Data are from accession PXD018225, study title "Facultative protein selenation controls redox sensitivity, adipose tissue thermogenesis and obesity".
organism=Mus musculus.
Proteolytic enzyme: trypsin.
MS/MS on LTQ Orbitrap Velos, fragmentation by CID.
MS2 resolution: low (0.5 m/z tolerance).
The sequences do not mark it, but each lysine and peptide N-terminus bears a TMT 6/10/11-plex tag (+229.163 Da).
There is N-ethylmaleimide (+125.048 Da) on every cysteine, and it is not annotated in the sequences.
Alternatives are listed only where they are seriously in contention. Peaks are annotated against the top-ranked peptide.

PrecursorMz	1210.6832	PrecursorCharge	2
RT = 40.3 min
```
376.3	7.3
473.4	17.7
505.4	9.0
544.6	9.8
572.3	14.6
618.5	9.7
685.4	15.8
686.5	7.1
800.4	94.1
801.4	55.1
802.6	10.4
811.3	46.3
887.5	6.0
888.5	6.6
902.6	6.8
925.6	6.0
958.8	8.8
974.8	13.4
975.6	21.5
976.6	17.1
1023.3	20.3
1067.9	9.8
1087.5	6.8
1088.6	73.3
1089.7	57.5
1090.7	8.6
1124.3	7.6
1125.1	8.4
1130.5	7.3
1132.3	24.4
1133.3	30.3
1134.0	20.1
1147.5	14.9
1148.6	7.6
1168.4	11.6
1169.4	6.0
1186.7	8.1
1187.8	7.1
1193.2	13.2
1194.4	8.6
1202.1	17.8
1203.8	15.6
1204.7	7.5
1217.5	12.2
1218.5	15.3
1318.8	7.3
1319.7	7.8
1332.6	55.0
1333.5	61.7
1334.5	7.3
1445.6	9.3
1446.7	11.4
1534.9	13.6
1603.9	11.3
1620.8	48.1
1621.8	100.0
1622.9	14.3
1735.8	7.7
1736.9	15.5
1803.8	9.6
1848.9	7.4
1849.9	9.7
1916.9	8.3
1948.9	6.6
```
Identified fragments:
376.3,y1
473.4,b3
505.4,y2
572.3,b4
618.5,y3
685.4,b5
686.5,b5 M+1
800.4,b6
801.4,b6 M+1
811.3,y10^2
887.5,b7
974.8,y13^2
975.6,y4
976.6,y4 M+1
1067.9,y15^2
1088.6,y5
1089.7,y5 M+1
1186.7,y6-NH3
1187.8,y6-NH3 M+1
1203.8,y6
1204.7,y6 M+1
1217.5,b10
1318.8,y7
1332.6,b11
1445.6,b12
1446.7,y8
1603.9,y10-NH3
1620.8,y10
1735.8,y11
1848.9,y12
1849.9,y12 M+1
Likeliest peptide: GGEVLDSSQDDIKLEK
Probability: 99%
Could also be: -
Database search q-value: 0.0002
Protein: ATP-dependent clpX-like chaperone, mitochondrial (Clpx, Q9JHS4)
Residues: 272-287
Species: Mus musculus